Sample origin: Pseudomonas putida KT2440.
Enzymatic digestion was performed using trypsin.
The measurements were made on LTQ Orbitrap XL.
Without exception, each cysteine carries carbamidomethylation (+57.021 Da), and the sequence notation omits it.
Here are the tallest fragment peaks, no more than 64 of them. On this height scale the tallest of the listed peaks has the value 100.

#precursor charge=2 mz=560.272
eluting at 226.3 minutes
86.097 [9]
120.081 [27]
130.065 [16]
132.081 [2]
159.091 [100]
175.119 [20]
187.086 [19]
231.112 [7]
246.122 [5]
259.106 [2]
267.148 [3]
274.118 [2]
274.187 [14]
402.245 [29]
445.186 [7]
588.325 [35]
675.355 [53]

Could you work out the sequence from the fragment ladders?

For the precursor at m/z 560.272 in charge state 2+, the neutral mass is 1118.529 Da.

y ions, from the C-terminus, starting at water plus a proton (19.018):
y1 175.119: +156.101 = R
y2 274.187: +99.068 = V
y3 402.245: +128.058 = Q
y4 588.325: +186.080 = W
y5 675.355: +87.030 = S
Last y -> MH+ (whole peptide): 444.18 = an unread stretch

b series read N-terminus first; origin at a proton (1.007):
b2 259.106: +258.099 = a gap consistent with E + E
b3 445.186: +186.080 = W

What the steps support is [258.099]WSWQVR; they leave the rest open.

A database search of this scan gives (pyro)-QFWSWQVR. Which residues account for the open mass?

258.099 Da is (pyro)-QF, whose residues add up to 258.100.
Its calculated mass is 1118.530 Da, and the precursor gives 1118.529.

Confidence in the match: confident
Marked peaks:
  120.081 imm. F
  159.091 imm. W
  175.119 y1
  231.112 a2
  246.122 WS-28 internal
  259.106 b2
  274.118 WS internal
  274.187 y2
  402.245 y3
  445.186 b3
  588.325 y4
  675.355 y5